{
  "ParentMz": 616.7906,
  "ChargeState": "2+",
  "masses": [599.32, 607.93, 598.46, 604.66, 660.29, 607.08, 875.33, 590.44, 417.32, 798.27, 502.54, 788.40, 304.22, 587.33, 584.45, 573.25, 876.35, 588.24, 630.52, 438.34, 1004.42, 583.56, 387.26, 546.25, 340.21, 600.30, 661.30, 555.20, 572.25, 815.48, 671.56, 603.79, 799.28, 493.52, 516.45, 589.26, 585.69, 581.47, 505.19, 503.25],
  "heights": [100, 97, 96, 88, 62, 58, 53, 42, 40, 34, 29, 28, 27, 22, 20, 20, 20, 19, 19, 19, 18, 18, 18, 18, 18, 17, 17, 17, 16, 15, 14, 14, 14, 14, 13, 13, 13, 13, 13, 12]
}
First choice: EVESQNEIER
Chance of being right: 0.99
Other possibilities: n/a
PTMs: none
Error: -1.1 ppm
Explained intensity: 41%
Cleavages seen: 7 of 9
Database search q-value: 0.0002
Taxon: Magallana gigas
Order not shown by the fragments: E1-V2, E9-R10
Explained peaks:
mz,ion
304.22,y2
340.21,b3-H2O
417.32,y3
438.34,y7^2
546.25,y4
555.20,b5-H2O
573.25,b5
607.93,prec-H2O^2
660.29,y5
661.30,y5 iso1
788.40,y6
798.27,b7-H2O
875.33,y7
876.35,y7 iso1
1004.42,y8

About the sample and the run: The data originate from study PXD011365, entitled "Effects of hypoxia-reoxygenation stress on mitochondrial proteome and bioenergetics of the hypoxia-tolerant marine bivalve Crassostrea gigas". Organism(s): Magallana gigas. The sample: material: gill mitochondria; extract: phosphoprotein-enriched mitochondrial proteins. The peptides result from digestion with trypsin. The fragment scans are low resolution (about ±0.5 m/z).